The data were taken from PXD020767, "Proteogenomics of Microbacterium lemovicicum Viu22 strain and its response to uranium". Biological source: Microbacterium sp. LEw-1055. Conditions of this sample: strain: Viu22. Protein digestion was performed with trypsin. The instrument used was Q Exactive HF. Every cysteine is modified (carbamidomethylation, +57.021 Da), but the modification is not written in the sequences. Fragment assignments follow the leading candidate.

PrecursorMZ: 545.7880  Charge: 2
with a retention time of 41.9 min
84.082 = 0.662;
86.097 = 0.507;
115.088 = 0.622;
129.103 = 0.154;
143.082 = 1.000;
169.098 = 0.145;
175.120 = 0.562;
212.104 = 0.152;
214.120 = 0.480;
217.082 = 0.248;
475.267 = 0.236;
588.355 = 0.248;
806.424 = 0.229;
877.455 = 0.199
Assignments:
* 175.120 = y1
* 475.267 = y5
* 588.355 = y6
* 806.424 = y8
* 877.455 = y9
* 143.082 = b2
* 214.120 = b3
* 115.088 = a2
* 86.097 = imm L/I
Sequences that fit:
- AAAASMLASAAR: 0.99
Mods: none
Molecular formula: C44H79N15O15S
Precursor error: +1.3 ppm
Matched intensity: 75%
Bonds covered: 6 of 11
Residues the ladder does not order: S5-M6, A8-A11